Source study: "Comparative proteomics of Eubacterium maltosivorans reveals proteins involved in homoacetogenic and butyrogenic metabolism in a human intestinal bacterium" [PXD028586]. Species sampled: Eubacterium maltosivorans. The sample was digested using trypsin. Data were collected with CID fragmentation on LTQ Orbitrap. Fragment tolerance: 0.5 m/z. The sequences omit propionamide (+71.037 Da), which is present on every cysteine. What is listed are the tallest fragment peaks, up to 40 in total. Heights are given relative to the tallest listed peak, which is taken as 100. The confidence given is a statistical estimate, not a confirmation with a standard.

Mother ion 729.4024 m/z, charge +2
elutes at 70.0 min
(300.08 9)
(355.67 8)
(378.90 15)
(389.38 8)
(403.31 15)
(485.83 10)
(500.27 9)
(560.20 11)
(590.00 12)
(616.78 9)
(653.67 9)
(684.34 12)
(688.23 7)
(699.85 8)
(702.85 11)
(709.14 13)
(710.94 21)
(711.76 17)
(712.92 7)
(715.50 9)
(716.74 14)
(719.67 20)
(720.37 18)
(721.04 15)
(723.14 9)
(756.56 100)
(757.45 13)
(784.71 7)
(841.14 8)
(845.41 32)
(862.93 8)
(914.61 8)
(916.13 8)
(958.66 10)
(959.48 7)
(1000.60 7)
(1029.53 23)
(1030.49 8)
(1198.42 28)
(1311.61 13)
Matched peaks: {"300.08": "b3+", "389.38": "y3+", "500.27": "b5+", "720.37": "prec-H2O++", "845.41": "y7+", "958.66": "y8+", "959.48": "y8+ M+1", "1029.53": "y9+", "1030.49": "y9+ M+1", "1198.42": "b11+", "1311.61": "b12+"}
Best hit: DIAEALEAQKEIK 0.90
Modified residues: none; Chemical formula: C63H108N16O23; Error: +8.9 ppm; Matched intensity: 29%; Bonds covered: 7 of 12; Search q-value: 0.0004; Source protein: Large ribosomal subunit protein bL9 (rplI, A0A4V1GM67); Location: 97-109; Neutral mass: 1456.790 Da; Stretches of unproven order: D1-A3, E7-K10